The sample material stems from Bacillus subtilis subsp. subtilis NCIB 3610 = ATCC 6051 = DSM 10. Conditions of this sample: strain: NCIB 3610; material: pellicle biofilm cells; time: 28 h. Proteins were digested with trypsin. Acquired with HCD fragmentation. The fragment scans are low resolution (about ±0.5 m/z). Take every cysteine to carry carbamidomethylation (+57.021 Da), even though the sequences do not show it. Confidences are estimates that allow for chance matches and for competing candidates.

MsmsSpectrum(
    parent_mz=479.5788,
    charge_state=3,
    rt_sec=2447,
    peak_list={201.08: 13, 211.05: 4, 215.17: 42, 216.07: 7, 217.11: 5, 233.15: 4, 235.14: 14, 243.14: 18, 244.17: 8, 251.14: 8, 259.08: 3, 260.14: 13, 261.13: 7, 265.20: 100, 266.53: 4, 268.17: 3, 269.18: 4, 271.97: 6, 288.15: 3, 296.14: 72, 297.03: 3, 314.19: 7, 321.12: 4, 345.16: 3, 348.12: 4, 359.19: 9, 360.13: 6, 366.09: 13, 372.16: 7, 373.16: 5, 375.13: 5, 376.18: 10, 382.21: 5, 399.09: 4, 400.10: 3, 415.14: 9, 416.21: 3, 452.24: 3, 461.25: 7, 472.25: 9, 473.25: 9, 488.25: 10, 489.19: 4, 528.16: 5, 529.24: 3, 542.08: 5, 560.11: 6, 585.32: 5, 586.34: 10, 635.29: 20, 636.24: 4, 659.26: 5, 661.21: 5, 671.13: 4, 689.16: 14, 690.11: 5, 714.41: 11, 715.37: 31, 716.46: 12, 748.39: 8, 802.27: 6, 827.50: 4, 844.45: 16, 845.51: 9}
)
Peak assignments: y2 (260.14); y3 (375.13); y4 (488.25); y5 (635.29); y6 (748.39); b3^2+ (201.08); b4 (560.11); b5 (689.16); b5^2+ (345.16); b6 (802.27); y2-NH3 (243.14); a3 (372.16); y5 13C (636.24); b5 13C (690.11)
Best hit: ERNCELFLDLK
Match probability: 99%
Runners-up: none
Mods: only the fixed ones
Matched intensity: 20%
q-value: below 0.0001
Protein: Orotidine 5'-phosphate decarboxylase (pyrF, P25971)
Observed mass: 1435.715 Da